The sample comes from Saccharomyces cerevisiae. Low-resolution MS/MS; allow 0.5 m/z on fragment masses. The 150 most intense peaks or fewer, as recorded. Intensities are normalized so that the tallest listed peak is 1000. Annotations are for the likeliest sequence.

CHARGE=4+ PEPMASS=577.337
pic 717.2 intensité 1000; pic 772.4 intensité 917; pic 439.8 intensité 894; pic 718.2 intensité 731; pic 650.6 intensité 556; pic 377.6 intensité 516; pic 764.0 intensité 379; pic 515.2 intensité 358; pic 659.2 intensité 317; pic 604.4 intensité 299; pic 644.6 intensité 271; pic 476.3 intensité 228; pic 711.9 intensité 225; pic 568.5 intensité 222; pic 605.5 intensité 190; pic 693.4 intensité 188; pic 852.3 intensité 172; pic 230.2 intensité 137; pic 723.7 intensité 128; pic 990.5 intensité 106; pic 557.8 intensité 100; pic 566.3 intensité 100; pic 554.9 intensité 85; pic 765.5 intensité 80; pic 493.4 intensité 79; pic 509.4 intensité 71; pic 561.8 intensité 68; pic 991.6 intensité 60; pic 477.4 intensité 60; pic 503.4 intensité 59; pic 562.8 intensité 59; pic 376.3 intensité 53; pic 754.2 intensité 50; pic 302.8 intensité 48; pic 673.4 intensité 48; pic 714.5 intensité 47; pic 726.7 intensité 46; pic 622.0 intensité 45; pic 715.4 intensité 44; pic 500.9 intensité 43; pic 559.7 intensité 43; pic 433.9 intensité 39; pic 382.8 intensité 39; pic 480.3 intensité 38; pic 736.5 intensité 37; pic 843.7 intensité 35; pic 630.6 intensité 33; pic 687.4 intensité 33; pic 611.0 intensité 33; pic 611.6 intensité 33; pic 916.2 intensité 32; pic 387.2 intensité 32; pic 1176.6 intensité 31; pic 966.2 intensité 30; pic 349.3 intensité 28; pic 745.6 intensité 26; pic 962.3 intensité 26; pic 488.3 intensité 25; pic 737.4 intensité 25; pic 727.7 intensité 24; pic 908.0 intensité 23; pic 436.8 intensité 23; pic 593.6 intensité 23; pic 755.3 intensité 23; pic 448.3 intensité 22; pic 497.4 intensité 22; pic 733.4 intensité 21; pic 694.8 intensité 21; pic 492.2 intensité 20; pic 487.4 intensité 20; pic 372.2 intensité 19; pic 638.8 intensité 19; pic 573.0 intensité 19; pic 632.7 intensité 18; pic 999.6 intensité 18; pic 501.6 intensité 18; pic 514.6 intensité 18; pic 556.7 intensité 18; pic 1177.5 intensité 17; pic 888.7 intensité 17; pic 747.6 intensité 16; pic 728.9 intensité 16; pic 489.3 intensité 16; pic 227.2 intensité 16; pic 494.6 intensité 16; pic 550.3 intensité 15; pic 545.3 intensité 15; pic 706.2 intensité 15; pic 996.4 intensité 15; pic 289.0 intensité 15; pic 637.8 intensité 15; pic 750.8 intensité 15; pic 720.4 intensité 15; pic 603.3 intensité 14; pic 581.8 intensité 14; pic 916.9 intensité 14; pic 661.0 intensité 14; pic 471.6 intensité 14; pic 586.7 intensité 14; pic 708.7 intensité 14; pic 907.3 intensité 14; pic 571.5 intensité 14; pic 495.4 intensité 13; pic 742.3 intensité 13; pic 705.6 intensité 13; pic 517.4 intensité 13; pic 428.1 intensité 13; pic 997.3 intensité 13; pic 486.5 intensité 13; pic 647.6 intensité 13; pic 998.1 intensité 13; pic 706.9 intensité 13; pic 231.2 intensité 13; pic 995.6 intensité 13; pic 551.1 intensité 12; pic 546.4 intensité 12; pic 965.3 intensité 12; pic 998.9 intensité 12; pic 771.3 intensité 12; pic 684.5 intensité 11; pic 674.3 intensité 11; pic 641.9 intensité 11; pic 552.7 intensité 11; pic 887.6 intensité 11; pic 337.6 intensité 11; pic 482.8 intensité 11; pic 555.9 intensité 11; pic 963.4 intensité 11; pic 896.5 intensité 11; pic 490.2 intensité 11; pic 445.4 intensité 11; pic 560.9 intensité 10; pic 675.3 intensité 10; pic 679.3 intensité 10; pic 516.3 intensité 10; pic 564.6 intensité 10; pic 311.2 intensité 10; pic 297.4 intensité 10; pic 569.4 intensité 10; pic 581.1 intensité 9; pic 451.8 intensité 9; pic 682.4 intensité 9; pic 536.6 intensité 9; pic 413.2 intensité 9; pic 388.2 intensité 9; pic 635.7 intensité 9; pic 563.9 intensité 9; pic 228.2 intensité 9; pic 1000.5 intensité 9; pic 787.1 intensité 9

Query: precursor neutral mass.
Taking the proton mass 1.00728 off the m/z and then multiplying by 4 gives 2305.319 Da.

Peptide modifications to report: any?
Yes. Modification list: a TMT 6/10/11-plex tag on the N-terminus, carbamidomethylation on C4, a TMT 6/10/11-plex tag on K11 and a TMT 6/10/11-plex tag on K13.

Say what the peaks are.
376.3 y1+ +K[TMT6plex], 566.3 y5++, 630.6 y6++ +E, 659.2 y7++ +G, 439.8 y7+++, 723.7 y8++ +E, 772.4 y9++ +P, 852.3 y10++ +C[Carbamidomethyl], 568.5 y10+++, 916.2 y11++ +Q, 476.3 b2+ +[TMT6plex]-FV, 604.4 b3+ +Q, 990.5 b6+ +C[Carbamidomethyl]PE, 1176.6 b8+ +GE, 349.3 a1+, 448.3 a2+, 515.2 y9+++ or b7-H2O++, 477.4 b2+ isotope, 991.6 b6+ isotope, 1177.5 b8+ isotope

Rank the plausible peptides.
[TMT6plex]-FVQC[Carbamidomethyl]PEGELQK[TMT6plex]RK[TMT6plex]
Conf.: 0.99

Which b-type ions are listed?
b2, b3, b6 and b8.

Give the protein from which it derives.
RuvB-like protein 2 (RVB2, Q12464), residues 221 to 233.

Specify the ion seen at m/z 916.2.
Assignment for m/z 916.2: y11++, i.e. the last 11 residues (QCPEGELQKRK), charge 2+.